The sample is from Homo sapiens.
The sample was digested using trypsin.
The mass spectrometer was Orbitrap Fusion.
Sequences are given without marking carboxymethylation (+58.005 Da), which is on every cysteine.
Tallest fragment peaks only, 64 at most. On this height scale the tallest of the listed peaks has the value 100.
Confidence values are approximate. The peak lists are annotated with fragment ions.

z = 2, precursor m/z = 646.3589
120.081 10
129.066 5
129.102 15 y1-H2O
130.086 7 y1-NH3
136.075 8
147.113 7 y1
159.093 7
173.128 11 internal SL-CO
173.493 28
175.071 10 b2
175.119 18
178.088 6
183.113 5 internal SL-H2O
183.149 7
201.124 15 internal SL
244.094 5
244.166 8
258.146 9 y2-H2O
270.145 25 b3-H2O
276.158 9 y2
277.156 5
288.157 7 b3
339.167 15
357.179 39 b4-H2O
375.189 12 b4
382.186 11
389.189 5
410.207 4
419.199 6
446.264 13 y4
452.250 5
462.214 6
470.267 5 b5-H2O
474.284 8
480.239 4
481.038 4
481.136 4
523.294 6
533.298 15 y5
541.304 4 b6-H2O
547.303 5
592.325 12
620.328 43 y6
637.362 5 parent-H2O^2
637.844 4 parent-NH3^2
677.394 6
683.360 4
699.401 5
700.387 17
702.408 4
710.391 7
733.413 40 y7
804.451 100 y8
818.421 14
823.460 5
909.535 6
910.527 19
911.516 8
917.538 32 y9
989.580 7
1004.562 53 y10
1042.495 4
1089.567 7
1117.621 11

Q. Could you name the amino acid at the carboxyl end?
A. Lysine [K].

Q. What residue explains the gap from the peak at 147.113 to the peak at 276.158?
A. Taking the difference yields 129.045, in agreement with glutamate (E), residue mass 129.043.

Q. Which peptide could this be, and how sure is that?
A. SSLSIALSSGLEK
Confidence: firm

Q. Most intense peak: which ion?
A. Assignment for m/z 804.451: y8, i.e. the last 8 residues (ALSSGLEK), charge 1+.

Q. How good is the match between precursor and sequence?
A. m/z calculated: 646.3588. Resulting error: +0.1 ppm.